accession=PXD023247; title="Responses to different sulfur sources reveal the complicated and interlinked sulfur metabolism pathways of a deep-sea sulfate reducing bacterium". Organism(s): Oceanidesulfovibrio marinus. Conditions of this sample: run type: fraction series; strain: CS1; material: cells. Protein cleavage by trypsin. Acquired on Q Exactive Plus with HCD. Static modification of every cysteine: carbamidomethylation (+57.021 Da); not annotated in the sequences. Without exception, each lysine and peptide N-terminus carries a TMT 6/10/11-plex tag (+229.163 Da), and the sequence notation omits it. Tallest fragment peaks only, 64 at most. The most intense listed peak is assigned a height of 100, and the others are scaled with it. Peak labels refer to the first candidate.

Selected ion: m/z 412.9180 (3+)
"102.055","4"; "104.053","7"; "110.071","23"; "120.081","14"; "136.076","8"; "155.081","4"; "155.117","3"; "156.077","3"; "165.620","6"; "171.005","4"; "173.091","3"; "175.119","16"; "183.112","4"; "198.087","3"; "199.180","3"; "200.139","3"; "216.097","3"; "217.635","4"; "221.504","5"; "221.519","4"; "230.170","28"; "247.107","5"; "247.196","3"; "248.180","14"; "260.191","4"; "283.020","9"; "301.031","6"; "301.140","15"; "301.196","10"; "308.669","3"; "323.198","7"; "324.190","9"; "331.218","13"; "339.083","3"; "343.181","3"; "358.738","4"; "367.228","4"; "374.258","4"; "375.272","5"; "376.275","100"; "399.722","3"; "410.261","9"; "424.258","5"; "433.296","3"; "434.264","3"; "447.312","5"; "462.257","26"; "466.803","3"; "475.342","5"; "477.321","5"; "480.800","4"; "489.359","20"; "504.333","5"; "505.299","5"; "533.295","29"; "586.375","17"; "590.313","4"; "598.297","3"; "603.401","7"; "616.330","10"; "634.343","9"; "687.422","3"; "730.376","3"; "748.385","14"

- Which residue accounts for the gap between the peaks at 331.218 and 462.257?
  The gap amounts to 131.039; the matching residue is methionine (M) at residue mass 131.040.

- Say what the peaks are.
  M immonium = 104.053; int(AT-H2O) = 155.081; int(AT) = 173.091; int(TN-H2O) = 198.087; int(TN) = 216.097; intact tag = 230.170; b1 = 331.218; y1 = 376.275; a2 = 434.264; b2 = 462.257; y2 = 489.359; a3 = 505.299; b3 = 533.295; y3-NH3 = 586.375; y3 = 603.401; b4-H2O = 616.330; b4 = 634.343; y4-NH3 = 687.422; b5-H2O = 730.376; b5 = 748.385

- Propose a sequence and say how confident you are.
    TMATNLK (almost certain)

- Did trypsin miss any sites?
  No missed sites.

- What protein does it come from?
  HAMP domain-containing protein (E8L03_17095, A0ABX6NIQ4), residues 421 to 427; the same sequence is also encoded elsewhere (other genes: 1).

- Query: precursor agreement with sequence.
  Calculation gives m/z 412.9177, hence an error of +0.7 ppm.